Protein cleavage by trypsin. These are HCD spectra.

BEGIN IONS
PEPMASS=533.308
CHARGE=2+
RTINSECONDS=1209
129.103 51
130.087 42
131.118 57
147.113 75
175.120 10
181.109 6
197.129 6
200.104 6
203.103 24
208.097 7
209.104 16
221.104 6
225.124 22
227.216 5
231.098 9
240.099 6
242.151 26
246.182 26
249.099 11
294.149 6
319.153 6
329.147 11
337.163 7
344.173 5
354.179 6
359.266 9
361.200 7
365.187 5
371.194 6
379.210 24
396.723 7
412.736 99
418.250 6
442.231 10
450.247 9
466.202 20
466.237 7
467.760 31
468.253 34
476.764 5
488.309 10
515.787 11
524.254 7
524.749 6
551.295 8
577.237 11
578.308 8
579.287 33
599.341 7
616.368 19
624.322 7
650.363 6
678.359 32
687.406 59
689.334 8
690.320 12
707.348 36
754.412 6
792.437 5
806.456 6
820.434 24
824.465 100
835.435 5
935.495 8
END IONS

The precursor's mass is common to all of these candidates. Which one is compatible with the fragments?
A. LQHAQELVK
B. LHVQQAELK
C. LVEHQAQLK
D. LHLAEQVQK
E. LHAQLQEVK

Selected: A, LQHAQELVK.

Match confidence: 99%
What each peak is: y7 (824.465), y7^2+ (412.736), y1 (147.113), y6 (687.406), y1-H2O (129.103), y1-NH3 (130.087), b6 (707.348), y8-NH3^2+ (468.253), y8-H2O^2+ (467.760), b2 (242.151), y2 (246.182), b7 (820.434), b3 (379.210), b2-NH3 (225.124), y5 (616.368), int HA (209.104), b6-NH3 (690.320), int AQE (329.147), int AQEL (442.231), y4 (488.309), y3 (359.266), b4 (450.247), b6-H2O (689.334), y8-NH3 (935.495), b5 (578.308), int QHA (337.163), y5-NH3 (599.341), b3-H2O (361.200), int AQ (200.104), int QEL (371.194), int HA-CO (181.109), b6^2+ (354.179), y7-H2O (806.456), a7 (792.437), y8^2+ (476.764)